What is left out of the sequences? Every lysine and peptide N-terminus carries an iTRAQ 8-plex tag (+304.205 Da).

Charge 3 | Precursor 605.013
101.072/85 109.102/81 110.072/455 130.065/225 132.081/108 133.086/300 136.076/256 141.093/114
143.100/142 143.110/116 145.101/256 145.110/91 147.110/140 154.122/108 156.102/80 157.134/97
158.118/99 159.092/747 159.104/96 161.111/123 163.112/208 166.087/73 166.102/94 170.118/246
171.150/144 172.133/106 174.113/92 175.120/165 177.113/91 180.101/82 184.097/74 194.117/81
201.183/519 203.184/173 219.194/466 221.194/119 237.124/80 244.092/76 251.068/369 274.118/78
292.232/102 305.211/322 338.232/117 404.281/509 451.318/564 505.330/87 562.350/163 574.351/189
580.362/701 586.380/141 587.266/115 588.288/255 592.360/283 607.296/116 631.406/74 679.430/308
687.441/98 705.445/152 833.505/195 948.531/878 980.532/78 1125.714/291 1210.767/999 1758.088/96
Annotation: 451.318 [y1 +K]; 580.362 [y2 +Q(+0.98)]; 679.430 [y3 +V]; 980.532 [y5 +DW]; 404.281 [b1 +V]; 505.330 [b2 +T]; 592.360 [b3 +S]; 705.445 [b4 +I]; 833.505 [b5 +Q]; 948.531 [b6 +D]; 562.350 [y2-18]; 574.351 [b3-18]; 687.441 [b4-18]; 101.072 [imm(Q)]; 159.092 [imm(W)]; 305.211 [cleaved tag]
Rank 1: VTSIQDWVQ(+0.98)K (prob. 0.99)
Modified residues: deamidation on Q9 | Molecular formula: C68[13C]14H133N19[15N]2O24 | Calculated monoisotopic mass: 1812.0243 Da | Backbone bonds with an ion: 9 of 9 | Protein: Haptoglobin (HP, P00738) | Taxon: Homo sapiens | Precursor neutral mass: 1812.017 Da | Order not fixed by the main ion series: none

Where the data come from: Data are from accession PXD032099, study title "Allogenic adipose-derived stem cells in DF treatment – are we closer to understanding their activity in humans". Sample: Homo sapiens. Protease used: trypsin. Instrument of acquisition: Q Exactive. These are deconvoluted peaks, so an ion of higher charge, the precursor included, can appear at its 1+ m/z.